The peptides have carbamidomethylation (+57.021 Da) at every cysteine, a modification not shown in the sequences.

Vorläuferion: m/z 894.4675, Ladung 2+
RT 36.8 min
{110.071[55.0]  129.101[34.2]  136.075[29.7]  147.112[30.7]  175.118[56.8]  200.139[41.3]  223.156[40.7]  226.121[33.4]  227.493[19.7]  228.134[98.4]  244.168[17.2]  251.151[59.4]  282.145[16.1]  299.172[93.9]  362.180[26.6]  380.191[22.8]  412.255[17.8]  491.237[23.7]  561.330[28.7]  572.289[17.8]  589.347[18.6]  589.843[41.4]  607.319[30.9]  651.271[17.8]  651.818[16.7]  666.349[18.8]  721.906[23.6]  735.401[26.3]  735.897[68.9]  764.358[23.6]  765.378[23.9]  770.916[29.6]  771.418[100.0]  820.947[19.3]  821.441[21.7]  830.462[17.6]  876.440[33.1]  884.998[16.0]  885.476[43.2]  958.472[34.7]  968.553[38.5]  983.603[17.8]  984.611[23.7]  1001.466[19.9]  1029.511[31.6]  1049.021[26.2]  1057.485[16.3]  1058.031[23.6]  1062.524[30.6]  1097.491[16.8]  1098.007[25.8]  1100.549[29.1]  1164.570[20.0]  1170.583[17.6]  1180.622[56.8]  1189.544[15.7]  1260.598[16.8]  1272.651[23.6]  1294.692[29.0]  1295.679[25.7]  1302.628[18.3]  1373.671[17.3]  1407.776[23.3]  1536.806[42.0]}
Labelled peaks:
175.118 y_1
968.553 y_8
1180.622 y_10
1294.692 y_11
1407.776 y_12
1536.806 y_13
251.151 b_2
380.191 b_3
607.319 b_5
362.180 b_3-H2O
223.156 a_2
885.476 prec-NH3²⁺
110.071 imm. H
Candidate: HLEINPDHSIIETLR selected as M+1 (prob. 70%)
Observed mass: 1786.920 Da (M+1 peak)

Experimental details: Species of origin: Bos taurus. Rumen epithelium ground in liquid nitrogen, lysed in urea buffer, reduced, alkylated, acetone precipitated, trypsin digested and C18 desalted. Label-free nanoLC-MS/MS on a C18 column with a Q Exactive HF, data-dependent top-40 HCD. Recorded for this sample: strain: Holstein; material: rumen epithelium. Enzymatic digestion was performed using trypsin. Tandem mass spectra were obtained on Q Exactive HF by means of HCD fragmentation.